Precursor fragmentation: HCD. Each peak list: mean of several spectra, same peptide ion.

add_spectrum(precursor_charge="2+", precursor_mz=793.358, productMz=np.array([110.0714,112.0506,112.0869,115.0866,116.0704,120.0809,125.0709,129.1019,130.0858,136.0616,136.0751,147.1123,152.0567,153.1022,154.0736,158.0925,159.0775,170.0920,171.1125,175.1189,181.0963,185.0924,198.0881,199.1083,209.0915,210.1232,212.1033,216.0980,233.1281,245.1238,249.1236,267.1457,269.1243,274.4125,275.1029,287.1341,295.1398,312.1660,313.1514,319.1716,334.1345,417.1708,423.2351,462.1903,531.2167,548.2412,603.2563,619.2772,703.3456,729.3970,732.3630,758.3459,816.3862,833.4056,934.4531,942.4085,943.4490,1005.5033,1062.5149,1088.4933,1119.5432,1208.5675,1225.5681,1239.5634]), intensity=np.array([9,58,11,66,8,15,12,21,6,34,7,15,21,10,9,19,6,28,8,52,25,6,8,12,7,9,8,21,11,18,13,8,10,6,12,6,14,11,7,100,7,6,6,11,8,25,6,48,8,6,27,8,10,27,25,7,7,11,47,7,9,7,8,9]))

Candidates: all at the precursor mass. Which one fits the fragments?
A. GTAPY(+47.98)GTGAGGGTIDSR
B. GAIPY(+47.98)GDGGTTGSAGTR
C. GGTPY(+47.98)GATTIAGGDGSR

Final answer: C, GGTPY(+47.98)GATTIAGGDGSR.

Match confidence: very strong, 99%
Identified fragments:
- 112.0869: imm R-NH3
- 136.0751: imm Y
- 158.0925: y1-NH3
- 159.0775: int GT
- 171.1125: int TP-CO
- 175.1189: y1
- 181.0963: int TP-H2O
- 198.0881: b3-H2O
- 199.1083: int TP
- 216.0980: b3
- 245.1238: y2-NH3
- 295.1398: b4-H2O
- 313.1514: b4
- 319.1716: y3
- 417.1708: y4-NH3
- 531.2167: y6-NH3
- 548.2412: y6
- 619.2772: y7
- 732.3630: y8
- 816.3862: y9-NH3
- 833.4056: y9
- 934.4531: y10
- 1005.5033: y11
- 1062.5149: y12